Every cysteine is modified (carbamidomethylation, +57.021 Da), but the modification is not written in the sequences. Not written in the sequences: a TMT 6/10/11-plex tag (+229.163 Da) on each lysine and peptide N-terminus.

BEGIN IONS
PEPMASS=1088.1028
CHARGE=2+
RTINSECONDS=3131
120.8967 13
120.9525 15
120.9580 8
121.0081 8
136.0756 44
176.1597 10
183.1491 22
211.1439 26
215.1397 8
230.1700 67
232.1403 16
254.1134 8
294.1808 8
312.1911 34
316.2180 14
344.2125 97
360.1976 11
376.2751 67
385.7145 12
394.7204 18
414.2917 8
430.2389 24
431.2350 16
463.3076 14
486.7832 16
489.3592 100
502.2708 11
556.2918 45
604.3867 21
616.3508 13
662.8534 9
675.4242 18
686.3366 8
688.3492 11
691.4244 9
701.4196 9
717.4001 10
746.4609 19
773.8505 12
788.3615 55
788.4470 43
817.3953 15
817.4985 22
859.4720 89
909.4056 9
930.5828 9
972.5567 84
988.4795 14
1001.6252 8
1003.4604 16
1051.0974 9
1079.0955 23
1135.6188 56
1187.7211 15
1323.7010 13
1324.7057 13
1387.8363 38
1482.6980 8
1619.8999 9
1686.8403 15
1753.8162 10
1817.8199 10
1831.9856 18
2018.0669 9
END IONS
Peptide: unknown
Observed mass: 2174.191 Da

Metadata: The biological material was derived from Oceanidesulfovibrio marinus. A sulfate-reducing bacterium isolated from deep-sea cold seep sediment was grown in sulfate-reducing medium with different added sulfur sources (sulfate, thiosulfate, sulfite, sulfide) or incubated in situ at a cold seep versus the laboratory, and its proteome was compared by TMT-labelled quantitative proteomics. The runs are high-pH reverse-phase fractions of a pooled TMT-labelled peptide mixture. Sample conditions: run type: fraction series; strain: CS1; material: cells. The protein sample was treated with trypsin for digestion. Acquisition: HCD on Q Exactive Plus.